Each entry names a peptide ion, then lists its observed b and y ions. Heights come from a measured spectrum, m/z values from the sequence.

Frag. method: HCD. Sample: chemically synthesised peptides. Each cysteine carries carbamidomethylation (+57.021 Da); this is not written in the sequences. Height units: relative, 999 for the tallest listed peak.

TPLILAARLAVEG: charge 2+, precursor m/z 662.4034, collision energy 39
m/z 199.108 (I=434) b2; m/z 205.082 (I=39) y2; m/z 304.150 (I=12) y3; m/z 312.192 (I=737) b3; m/z 418.771 (I=38) b8^2; m/z 425.276 (I=141) b4; m/z 475.313 (I=19) b9^2; m/z 510.832 (I=12) b10^2;
m/z 538.360 (I=16) b5; m/z 609.397 (I=5) b6; m/z 644.373 (I=56) y6; m/z 715.410 (I=195) y7; m/z 786.447 (I=565) y8; m/z 836.535 (I=31) b8; m/z 899.531 (I=999) y9; m/z 949.619 (I=20) b9;
m/z 1012.615 (I=554) y10; m/z 1020.656 (I=50) b10; m/z 1119.725 (I=17) b11; m/z 1125.699 (I=314) y11; m/z 1222.752 (I=28) y12

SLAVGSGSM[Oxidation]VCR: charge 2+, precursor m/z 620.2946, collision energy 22
m/z 175.119 (I=31) y1; m/z 201.123 (I=206) b2; m/z 272.160 (I=522) b3; m/z 335.150 (I=62) y2; m/z 371.229 (I=254) b4; m/z 406.673 (I=12) y7^2; m/z 428.250 (I=57) b5; m/z 434.218 (I=34) y3;
m/z 435.184 (I=49) y8^2; m/z 484.718 (I=290) y9^2; m/z 515.282 (I=41) b6; m/z 520.237 (I=452) y10^2; m/z 572.304 (I=13) b7; m/z 576.779 (I=17) y11^2; m/z 581.253 (I=30) y4; m/z 659.336 (I=5) b8;
m/z 668.285 (I=63) y5; m/z 725.307 (I=192) y6; m/z 806.371 (I=18) b9; m/z 812.339 (I=214) y7; m/z 869.360 (I=999) y8; m/z 905.440 (I=24) b10; m/z 968.429 (I=225) y9; m/z 1039.466 (I=177) y10;
m/z 1065.470 (I=21) b11

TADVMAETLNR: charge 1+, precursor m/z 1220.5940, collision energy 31
m/z 175.119 (I=184) y1; m/z 288.119 (I=64) b3; m/z 387.187 (I=69) b4; m/z 503.294 (I=261) y4; m/z 518.228 (I=81) b5; m/z 589.265 (I=53) b6; m/z 819.355 (I=65) b8; m/z 933.482 (I=999) y8;
m/z 1048.509 (I=100) y9

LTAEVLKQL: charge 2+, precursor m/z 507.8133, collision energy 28
m/z 132.102 (I=193) y1; m/z 215.139 (I=616) b2; m/z 260.160 (I=194) y2; m/z 286.176 (I=32) b3; m/z 365.229 (I=14) y6^2; m/z 378.237 (I=12) b7^2; m/z 388.255 (I=478) y3; m/z 415.219 (I=180) b4;
m/z 442.266 (I=64) b8^2; m/z 451.271 (I=35) y8^2; m/z 501.340 (I=389) y4; m/z 514.287 (I=201) b5; m/z 600.408 (I=371) y5; m/z 627.371 (I=67) b6; m/z 729.451 (I=404) y6; m/z 755.466 (I=52) b7;
m/z 800.488 (I=999) y7; m/z 883.525 (I=134) b8; m/z 901.535 (I=386) y8

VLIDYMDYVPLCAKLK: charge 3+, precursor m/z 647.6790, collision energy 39
m/z 147.113 (I=153) y1; m/z 213.160 (I=400) b2; m/z 260.197 (I=103) y2; m/z 388.292 (I=97) y3; m/z 415.252 (I=91) y7^2; m/z 441.271 (I=52) b4; m/z 459.329 (I=123) y4; m/z 604.334 (I=43) b5;
m/z 619.360 (I=253) y5; m/z 732.444 (I=138) y6; m/z 829.496 (I=999) y7; m/z 850.401 (I=40) b7; m/z 928.565 (I=109) y8; m/z 1091.628 (I=63) y9; m/z 1206.655 (I=104) y10; m/z 1337.696 (I=45) y11

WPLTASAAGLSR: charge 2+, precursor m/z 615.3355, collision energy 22
m/z 262.151 (I=128) y2; m/z 284.139 (I=251) b2; m/z 397.223 (I=326) b3; m/z 432.257 (I=160) y4; m/z 473.769 (I=116) y10^2; m/z 498.271 (I=128) b4; m/z 503.294 (I=210) y5; m/z 522.296 (I=999) y11^2;
m/z 569.308 (I=123) b5; m/z 574.331 (I=189) y6; m/z 656.340 (I=34) b6; m/z 661.363 (I=429) y7; m/z 732.400 (I=435) y8; m/z 833.448 (I=738) y9; m/z 855.436 (I=112) b9; m/z 946.532 (I=665) y10;
m/z 968.520 (I=34) b10; m/z 1043.584 (I=409) y11

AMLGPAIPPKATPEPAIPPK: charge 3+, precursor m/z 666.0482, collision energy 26
m/z 147.113 (I=12) y1; m/z 171.113 (I=7) y3^2; m/z 203.085 (I=306) b2; m/z 244.166 (I=22) y2; m/z 311.700 (I=23) y6^2; m/z 316.169 (I=65) b3; m/z 341.218 (I=393) y3; m/z 373.190 (I=68) b4;
m/z 424.747 (I=36) y8^2; m/z 541.280 (I=43) b6; m/z 574.828 (I=10) b12^2; m/z 574.837 (I=10) y11^2; m/z 622.392 (I=57) y6; m/z 623.364 (I=27) y12^2; m/z 654.364 (I=69) b7; m/z 671.890 (I=999) y13^2;
m/z 728.432 (I=74) y14^2; m/z 763.951 (I=32) y15^2; m/z 812.477 (I=415) y16^2; m/z 840.988 (I=657) y17^2; m/z 848.470 (I=85) b9; m/z 848.488 (I=85) y8; m/z 897.530 (I=528) y18^2; m/z 949.535 (I=25) y9;
m/z 1020.572 (I=11) y10; m/z 1148.650 (I=10) b12; m/z 1245.702 (I=9) b13; m/z 1245.720 (I=9) y12; m/z 1342.773 (I=103) y13

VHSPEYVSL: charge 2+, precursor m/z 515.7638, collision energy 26
m/z 110.071 (I=6) immonium H; m/z 132.102 (I=234) y1; m/z 219.134 (I=999) y2; m/z 237.135 (I=58) b2; m/z 275.635 (I=6) b5^2; m/z 318.202 (I=34) y3; m/z 324.167 (I=93) b3; m/z 357.166 (I=56) b6^2;
m/z 406.701 (I=85) b7^2; m/z 450.217 (I=121) b8^2; m/z 481.266 (I=6) y4; m/z 550.262 (I=110) b5; m/z 713.325 (I=503) b6; m/z 794.393 (I=248) y7; m/z 812.394 (I=751) b7; m/z 899.426 (I=166) b8

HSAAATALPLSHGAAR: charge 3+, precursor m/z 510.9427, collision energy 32
m/z 175.119 (I=41) y1; m/z 225.098 (I=181) b2; m/z 246.156 (I=7) y2; m/z 256.140 (I=91) y5^2; m/z 270.132 (I=20) b6^2; m/z 296.135 (I=36) b3; m/z 299.656 (I=130) y6^2; m/z 305.651 (I=40) b7^2;
m/z 317.193 (I=19) y3; m/z 356.198 (I=51) y7^2; m/z 362.193 (I=52) b8^2; m/z 367.172 (I=55) b4; m/z 374.215 (I=216) y4; m/z 404.725 (I=726) y8^2; m/z 410.719 (I=30) b9^2; m/z 438.210 (I=79) b5;
m/z 461.267 (I=58) y9^2; m/z 467.261 (I=3) b10^2; m/z 496.785 (I=8) y10^2; m/z 510.777 (I=8) b11^2; m/z 511.274 (I=344) y5; m/z 539.257 (I=133) b6; m/z 547.309 (I=18) y11^2; m/z 579.307 (I=4) b12^2;
m/z 582.828 (I=10) y12^2; m/z 598.306 (I=442) y6; m/z 607.817 (I=5) b13^2; m/z 610.294 (I=474) b7; m/z 618.346 (I=16) y13^2; m/z 643.336 (I=3) b14^2; m/z 653.865 (I=20) y14^2; m/z 697.381 (I=22) y15^2;
m/z 711.390 (I=171) y7; m/z 723.378 (I=252) b8; m/z 808.442 (I=999) y8; m/z 820.431 (I=6) b9; m/z 921.526 (I=51) y9; m/z 933.515 (I=8) b10; m/z 992.564 (I=35) y10; m/z 1020.547 (I=9) b11;
m/z 1093.611 (I=20) y11; m/z 1164.648 (I=9) y12

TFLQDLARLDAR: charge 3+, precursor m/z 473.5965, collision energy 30
m/z 175.119 (I=22) y1; m/z 246.156 (I=303) y2; m/z 249.123 (I=128) b2; m/z 351.206 (I=11) y6^2; m/z 361.183 (I=3) y3; m/z 362.207 (I=6) b3; m/z 407.748 (I=80) y7^2; m/z 465.262 (I=88) y8^2;
m/z 474.267 (I=11) y4; m/z 490.266 (I=2) b4; m/z 529.291 (I=308) y9^2; m/z 585.833 (I=999) y10^2; m/z 659.367 (I=131) y11^2

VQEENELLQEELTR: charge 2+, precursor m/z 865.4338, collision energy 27
m/z 175.119 (I=107) y1; m/z 228.134 (I=819) b2; m/z 276.167 (I=195) y2; m/z 357.177 (I=340) b3; m/z 389.251 (I=202) y3; m/z 486.219 (I=148) b4; m/z 518.293 (I=267) y4; m/z 600.262 (I=62) b5;
m/z 622.828 (I=6) y10^2; m/z 647.336 (I=478) y5; m/z 729.305 (I=159) b6; m/z 751.870 (I=33) y12^2; m/z 775.394 (I=916) y6; m/z 815.900 (I=81) y13^2; m/z 842.389 (I=125) b7; m/z 888.479 (I=999) y7;
m/z 955.473 (I=74) b8; m/z 1001.563 (I=723) y8; m/z 1083.532 (I=31) b9; m/z 1130.605 (I=301) y9; m/z 1212.574 (I=28) b10; m/z 1244.648 (I=542) y10; m/z 1341.617 (I=22) b11; m/z 1373.691 (I=434) y11;
m/z 1454.701 (I=6) b12; m/z 1502.733 (I=962) y12; m/z 1630.792 (I=7) y13

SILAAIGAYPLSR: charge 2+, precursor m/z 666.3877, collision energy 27
m/z 175.119 (I=18) y1; m/z 201.123 (I=186) b2; m/z 262.151 (I=13) y2; m/z 314.207 (I=182) b3; m/z 375.235 (I=5) y3; m/z 385.245 (I=147) b4; m/z 438.751 (I=12) y8^2; m/z 456.282 (I=260) b5;
m/z 472.288 (I=170) y4; m/z 474.269 (I=9) y9^2; m/z 566.330 (I=31) y11^2; m/z 569.366 (I=47) b6; m/z 626.387 (I=24) b7; m/z 635.351 (I=172) y5; m/z 697.424 (I=19) b8; m/z 706.388 (I=176) y6;
m/z 763.410 (I=999) y7; m/z 860.488 (I=8) b9; m/z 876.494 (I=413) y8; m/z 947.531 (I=294) y9; m/z 1018.568 (I=199) y10; m/z 1131.652 (I=70) y11

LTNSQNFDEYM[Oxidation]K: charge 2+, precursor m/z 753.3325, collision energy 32
m/z 147.113 (I=473) y1; m/z 215.139 (I=944) b2; m/z 294.148 (I=999) y2; m/z 329.182 (I=211) b3; m/z 416.214 (I=284) b4; m/z 424.678 (I=13) y6^2; m/z 457.212 (I=850) y3; m/z 481.700 (I=12) y7^2;
m/z 544.273 (I=83) b5; m/z 545.729 (I=50) y8^2; m/z 586.254 (I=631) y4; m/z 589.245 (I=77) y9^2; m/z 658.315 (I=40) b6; m/z 696.790 (I=32) y11^2; m/z 701.281 (I=813) y5; m/z 805.384 (I=22) b7;
m/z 848.349 (I=603) y6; m/z 920.411 (I=19) b8; m/z 962.392 (I=938) y7; m/z 1049.453 (I=43) b9; m/z 1090.451 (I=220) y8; m/z 1177.483 (I=535) y9; m/z 1291.526 (I=384) y10; m/z 1392.574 (I=95) y11